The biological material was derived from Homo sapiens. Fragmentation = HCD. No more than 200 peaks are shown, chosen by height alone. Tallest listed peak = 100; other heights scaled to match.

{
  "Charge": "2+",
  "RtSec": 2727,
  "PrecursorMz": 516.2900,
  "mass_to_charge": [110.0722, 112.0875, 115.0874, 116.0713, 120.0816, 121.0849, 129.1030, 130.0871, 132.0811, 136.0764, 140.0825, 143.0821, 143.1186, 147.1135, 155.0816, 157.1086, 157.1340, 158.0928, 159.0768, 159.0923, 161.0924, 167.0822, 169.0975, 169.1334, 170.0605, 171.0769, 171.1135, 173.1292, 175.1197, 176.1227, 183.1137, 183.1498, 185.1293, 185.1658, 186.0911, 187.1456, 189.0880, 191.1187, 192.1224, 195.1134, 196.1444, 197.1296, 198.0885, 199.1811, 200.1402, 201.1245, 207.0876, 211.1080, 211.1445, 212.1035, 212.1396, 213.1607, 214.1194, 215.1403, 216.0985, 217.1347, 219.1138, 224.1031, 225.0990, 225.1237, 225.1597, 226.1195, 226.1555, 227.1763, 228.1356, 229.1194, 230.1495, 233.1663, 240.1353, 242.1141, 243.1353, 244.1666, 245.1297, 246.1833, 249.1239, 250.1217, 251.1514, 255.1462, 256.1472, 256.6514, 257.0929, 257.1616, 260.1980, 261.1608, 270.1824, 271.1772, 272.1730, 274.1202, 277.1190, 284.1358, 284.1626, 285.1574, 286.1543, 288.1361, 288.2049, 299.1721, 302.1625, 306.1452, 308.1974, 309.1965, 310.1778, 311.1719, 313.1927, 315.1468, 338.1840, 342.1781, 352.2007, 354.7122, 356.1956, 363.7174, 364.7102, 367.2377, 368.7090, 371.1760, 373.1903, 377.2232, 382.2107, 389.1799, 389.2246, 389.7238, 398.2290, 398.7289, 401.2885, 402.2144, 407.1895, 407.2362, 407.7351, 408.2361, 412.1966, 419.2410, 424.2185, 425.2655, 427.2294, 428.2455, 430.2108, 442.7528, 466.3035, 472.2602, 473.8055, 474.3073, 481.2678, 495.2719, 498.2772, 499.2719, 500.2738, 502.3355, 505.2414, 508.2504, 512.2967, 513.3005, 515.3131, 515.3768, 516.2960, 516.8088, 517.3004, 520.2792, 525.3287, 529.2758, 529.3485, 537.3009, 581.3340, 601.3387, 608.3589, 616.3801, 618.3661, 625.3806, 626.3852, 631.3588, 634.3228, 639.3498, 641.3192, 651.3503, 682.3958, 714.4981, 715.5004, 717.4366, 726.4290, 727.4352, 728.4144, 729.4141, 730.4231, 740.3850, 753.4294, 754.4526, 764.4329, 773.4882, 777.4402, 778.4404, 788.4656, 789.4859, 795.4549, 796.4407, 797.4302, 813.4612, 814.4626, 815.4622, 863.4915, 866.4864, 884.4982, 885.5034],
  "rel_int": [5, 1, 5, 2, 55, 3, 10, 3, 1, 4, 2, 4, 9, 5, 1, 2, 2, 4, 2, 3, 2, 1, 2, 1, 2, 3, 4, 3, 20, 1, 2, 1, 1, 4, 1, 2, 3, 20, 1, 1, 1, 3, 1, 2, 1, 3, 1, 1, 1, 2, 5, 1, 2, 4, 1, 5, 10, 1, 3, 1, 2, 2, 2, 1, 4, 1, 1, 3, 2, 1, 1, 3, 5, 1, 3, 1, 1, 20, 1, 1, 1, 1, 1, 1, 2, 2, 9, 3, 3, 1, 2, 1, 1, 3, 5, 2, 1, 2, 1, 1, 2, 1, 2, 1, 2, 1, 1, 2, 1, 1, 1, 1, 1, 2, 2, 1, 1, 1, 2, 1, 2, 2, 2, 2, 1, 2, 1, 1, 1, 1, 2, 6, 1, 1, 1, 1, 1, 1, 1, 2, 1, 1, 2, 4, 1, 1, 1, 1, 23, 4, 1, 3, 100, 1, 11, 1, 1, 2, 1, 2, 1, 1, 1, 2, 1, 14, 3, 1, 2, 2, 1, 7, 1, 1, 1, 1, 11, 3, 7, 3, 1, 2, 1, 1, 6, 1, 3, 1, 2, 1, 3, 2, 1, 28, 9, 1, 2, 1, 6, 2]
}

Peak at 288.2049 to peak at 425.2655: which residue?
The step is 137.0606; histidine (H) has residue mass 137.0589 and matches it.

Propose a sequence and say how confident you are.
- FASTLSHLR	fairly high

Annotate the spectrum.
| m/z | ion |
|---|---|
| 120.0816 | F immonium |
| 813.4612 | y7 |
| 512.2967 | y4 |
| 175.1197 | y1 |
| 191.1187 | a2 |
| 625.3806 | y5 |
| 726.4290 | y6 |
| 219.1138 | b2 |
| 814.4626 | y7 isotope |
| 884.4982 | y8 |
| 425.2655 | y3 |
| 288.2049 | y2 |
| 110.0722 | H immonium |
| 215.1403 | int(TL) |
| 513.3005 | y4 isotope |
| 158.0928 | y1-NH3 |
| 121.0849 | F immonium isotope |
| 201.1245 | int(LS) |
| 197.1296 | int(TL-H2O) |
| 225.0990 | int(SH) |
| 795.4549 | y7-H2O |
| 626.3852 | y5 isotope |
| 288.1361 | b3-H2O |
| 171.0769 | int(ST-H2O) |
| 173.1292 | int(LS-CO) |
| 189.0880 | int(ST) |
| 727.4352 | y6 isotope |
| 161.0924 | int(ST-CO) |
| 187.1456 | int(TL-CO) |
| 159.0768 | int(AS) |
| 338.1840 | int(LSH) |
| 271.1772 | y2-NH3 |
| 398.2290 | y7-H2O++ |
| 885.5034 | y8 isotope |
| 354.7122 | y6-H2O++ |
| 183.1137 | int(LS-H2O) |
| 313.1927 | y5++ |
| 796.4407 | y7-NH3 |
| 407.2362 | y7++ |
| 398.7289 | y7-H2O++ isotope |
| 306.1452 | b3 |
| 157.1086 | y1-H2O |
| 495.2719 | y4-NH3 |
| 192.1224 | a2 isotope |
| 112.0875 | R-NH3 immonium |
| 815.4622 | y7 2nd isotope |
| 866.4864 | y8-H2O |
| 251.1514 | int(HL) |
| 608.3589 | y5-NH3 |
| 176.1227 | y1 isotope |
| 389.1799 | b4-H2O |
| 407.7351 | y7++ isotope |
| 442.7528 | y8++ |
| 520.2792 | b5 |
| 363.7174 | y6++ |
| 207.0876 | int(SH-H2O) |

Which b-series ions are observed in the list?
b2, b3 and b5.

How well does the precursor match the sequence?
Compared with the calculated m/z (516.2853), the error amounts to +9.2 ppm.

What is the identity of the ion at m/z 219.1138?
Ion: b2. m/z: 219.1138. Corresponds to the first 2 residues (FA), charge 1+.

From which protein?
DNA-directed RNA polymerase II subunit RPB2 (POLR2B, P30876), residues 475 to 483.